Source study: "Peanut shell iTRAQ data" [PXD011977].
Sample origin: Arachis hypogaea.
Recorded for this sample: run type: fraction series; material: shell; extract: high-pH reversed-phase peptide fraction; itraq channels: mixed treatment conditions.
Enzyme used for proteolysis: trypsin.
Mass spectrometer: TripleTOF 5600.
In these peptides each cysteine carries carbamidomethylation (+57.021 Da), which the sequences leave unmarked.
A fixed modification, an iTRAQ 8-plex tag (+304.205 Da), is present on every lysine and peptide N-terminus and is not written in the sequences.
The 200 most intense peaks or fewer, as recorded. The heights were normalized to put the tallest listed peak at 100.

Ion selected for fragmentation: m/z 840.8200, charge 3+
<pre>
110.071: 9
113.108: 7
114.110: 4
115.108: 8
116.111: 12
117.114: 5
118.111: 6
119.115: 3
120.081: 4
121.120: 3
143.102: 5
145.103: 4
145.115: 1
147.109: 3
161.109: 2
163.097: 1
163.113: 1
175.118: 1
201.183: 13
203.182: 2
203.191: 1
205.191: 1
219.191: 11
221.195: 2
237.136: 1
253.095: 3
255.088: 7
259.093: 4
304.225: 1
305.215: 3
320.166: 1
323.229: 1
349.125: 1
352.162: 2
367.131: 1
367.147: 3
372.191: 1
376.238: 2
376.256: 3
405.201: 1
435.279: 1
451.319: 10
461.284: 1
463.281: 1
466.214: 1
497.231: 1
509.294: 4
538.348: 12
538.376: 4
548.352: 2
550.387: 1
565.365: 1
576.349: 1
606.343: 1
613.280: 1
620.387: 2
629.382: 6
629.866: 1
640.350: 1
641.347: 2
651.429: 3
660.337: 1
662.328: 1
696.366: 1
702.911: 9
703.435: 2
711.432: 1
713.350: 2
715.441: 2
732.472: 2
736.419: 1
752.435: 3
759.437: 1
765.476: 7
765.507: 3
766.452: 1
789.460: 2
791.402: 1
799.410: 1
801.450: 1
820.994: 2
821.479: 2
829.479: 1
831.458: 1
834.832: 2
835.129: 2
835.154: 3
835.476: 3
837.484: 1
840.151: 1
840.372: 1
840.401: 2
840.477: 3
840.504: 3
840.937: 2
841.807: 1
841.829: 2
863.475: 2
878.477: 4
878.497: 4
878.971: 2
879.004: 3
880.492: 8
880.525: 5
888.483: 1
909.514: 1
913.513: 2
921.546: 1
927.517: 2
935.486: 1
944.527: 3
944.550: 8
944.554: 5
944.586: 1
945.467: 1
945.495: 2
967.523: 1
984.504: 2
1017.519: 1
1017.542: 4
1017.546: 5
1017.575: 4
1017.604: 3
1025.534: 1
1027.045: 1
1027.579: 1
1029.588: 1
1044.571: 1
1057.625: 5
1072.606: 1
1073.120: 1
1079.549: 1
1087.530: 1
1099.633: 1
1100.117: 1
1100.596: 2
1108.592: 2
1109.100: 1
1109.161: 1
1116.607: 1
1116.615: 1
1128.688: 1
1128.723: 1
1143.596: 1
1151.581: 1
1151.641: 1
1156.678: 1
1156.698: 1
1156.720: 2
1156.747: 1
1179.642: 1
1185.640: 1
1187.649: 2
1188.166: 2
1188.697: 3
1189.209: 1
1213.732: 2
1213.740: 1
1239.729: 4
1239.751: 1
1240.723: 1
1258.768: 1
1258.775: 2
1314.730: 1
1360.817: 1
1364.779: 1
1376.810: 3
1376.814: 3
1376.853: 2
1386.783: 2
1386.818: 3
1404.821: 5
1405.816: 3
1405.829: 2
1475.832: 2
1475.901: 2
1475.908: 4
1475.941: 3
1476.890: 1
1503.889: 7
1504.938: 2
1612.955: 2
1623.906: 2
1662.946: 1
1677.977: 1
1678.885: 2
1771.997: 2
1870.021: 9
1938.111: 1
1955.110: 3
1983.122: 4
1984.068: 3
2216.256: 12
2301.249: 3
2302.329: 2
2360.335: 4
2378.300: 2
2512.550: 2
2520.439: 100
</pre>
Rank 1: ASIRPDIVTFVHDNISK [99%]
PTMs: only the fixed ones | Formula: C99[13C]14H186N30[15N]2O32 | Calculated mass: 2519.4321 Da | Mass error: +2.4 ppm | Matched intensity: 51% | Observed mass: 2519.438 Da
Marked peaks: precursor at 2520.439, reporter at 116.111, y(2) at 538.348, y(1) at 451.319, b(10)++ at 702.911, b(14) at 1870.021, immonium H at 110.071, b(6) at 944.550, y(5) at 880.492, reporter at 115.108, y(4) at 765.476, b(11) at 1503.889, reporter at 113.108, reporter at 118.111, b(9)++ at 629.382, b(10) at 1404.821, b(7) at 1057.625, reporter at 117.114, y(6)++ at 509.294, reporter at 114.110, b(13)++ at 878.497, b(15) at 1983.122, y(6) at 1017.575, b(9)-H2O at 1239.729, b(10) isotope at 1405.816, b(1) at 376.256, reporter at 121.120, a(15) at 1955.110, b(10)-H2O at 1386.818, tag ion at 305.215, b(13)++ isotope at 879.004, precursor-NH3+++ at 835.154, b(11)++ at 752.435, reporter at 119.115, y(3) at 651.429, b(4)-NH3 at 715.441, precursor-H2O+++ at 834.832, b(4) at 732.472, b(6)-NH3 at 927.517, b(10) isotope at 1405.829, a(11) at 1475.901, b(12)++ at 820.994, int(VHD) at 352.162, b(12)-NH3 at 1623.906, y(5)-NH3 at 863.475, b(8) at 1156.698, y(9) at 1364.779, y(7) at 1116.615, b(16)-NH3++ at 1027.045, b(2) at 463.281, b(9)-H2O isotope at 1240.723, y(15)++ at 1029.588